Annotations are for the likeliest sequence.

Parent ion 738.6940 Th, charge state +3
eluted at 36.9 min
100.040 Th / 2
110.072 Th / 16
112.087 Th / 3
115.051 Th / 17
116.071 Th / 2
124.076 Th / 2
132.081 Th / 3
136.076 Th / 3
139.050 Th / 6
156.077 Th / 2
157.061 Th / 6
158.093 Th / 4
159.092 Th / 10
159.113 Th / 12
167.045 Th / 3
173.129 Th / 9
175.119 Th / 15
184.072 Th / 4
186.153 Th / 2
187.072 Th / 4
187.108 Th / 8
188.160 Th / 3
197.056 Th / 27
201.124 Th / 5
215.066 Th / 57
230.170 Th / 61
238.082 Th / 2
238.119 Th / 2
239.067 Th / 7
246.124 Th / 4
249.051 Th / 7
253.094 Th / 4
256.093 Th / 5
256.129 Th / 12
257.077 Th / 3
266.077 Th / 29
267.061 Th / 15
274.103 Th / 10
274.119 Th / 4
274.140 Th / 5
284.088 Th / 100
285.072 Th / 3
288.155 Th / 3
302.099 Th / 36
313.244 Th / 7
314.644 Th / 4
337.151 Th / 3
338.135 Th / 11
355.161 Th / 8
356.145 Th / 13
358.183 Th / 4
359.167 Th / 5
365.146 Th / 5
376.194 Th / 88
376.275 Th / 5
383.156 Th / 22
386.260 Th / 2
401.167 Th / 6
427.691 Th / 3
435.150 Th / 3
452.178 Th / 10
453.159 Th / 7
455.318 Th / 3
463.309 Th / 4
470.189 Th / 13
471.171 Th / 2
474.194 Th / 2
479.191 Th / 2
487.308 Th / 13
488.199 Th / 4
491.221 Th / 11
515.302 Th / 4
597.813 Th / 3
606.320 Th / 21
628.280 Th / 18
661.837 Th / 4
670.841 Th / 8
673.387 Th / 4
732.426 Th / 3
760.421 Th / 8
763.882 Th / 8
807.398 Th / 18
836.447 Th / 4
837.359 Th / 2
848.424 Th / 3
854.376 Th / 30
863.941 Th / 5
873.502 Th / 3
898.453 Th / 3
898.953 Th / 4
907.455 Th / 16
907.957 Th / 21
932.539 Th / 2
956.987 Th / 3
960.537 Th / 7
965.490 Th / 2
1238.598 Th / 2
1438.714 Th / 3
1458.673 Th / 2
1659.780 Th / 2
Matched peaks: 175.12 -> y1 +R, 376.19 -> y4 +GGS, 491.22 -> y5 +D, 628.28 -> y6 +H, 314.64 -> y6²⁺, 854.38 -> y8 +PE, 427.69 -> y8²⁺, 158.09 -> y1-NH3, 358.18 -> y4-H2O, 359.17 -> y4-NH3, 474.19 -> y5-NH3, 256.13 -> int(SVS-H2O), 274.14 -> int(SVS), 288.16 -> int(SLS), 479.19 -> int(PEHD), 110.07 -> imm H, 112.09 -> imm R-NH3, 159.09 -> imm W, 230.17 -> whole tag
Leading candidate: (+229.16)-NSVSLSWEK(+100.02)PEHDGGSR
ID confidence: 0.40

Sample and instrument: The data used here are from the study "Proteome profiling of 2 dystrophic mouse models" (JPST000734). Sample organism: Mus musculus. Sample conditions: strain: C57BL/6 background; material: tibialis anterior muscle; health: mixed: healthy and Duchenne muscular dystrophy models; multiplexed genotypes: wild type, mdx, mdx52 (3 mice each); fraction: IEF fraction 37. Cleavage enzyme: trypsin. Acquisition: HCD on Q Exactive.